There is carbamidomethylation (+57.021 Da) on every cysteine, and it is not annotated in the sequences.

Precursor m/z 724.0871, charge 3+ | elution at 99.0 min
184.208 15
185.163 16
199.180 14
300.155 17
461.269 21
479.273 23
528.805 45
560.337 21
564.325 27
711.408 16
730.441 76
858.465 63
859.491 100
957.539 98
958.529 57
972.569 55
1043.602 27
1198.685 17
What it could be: {"KSVGEPIFVVAAIEGIVNSLK": "very strong, 99%"}
Mods: none | Calculated monoisotopic mass: 2169.2409 Da | Precursor mass error: -0.7 ppm | Intensity explained: 86% | Observed mass: 2169.239 Da | Residues whose order the peaks leave open: K1-I7, G15-I16, N18-K21
Fragment assignments: 300.16: int. IEG | 461.27: y4 | 479.27: b9^2 | 528.81: b10^2 | 560.34: y5 | 564.33: b11^2 | 711.41: b7 | 730.44: y7 | 858.47: b8 | 859.49: y8 | 957.54: b9 | 972.57: y9 | 1043.60: y10 | 1198.69: b12

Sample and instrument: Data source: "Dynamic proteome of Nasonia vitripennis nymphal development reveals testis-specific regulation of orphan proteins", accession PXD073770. Organism(s): Nasonia vitripennis. The proteins were cleaved with trypsin. Measured on Q Exactive HF.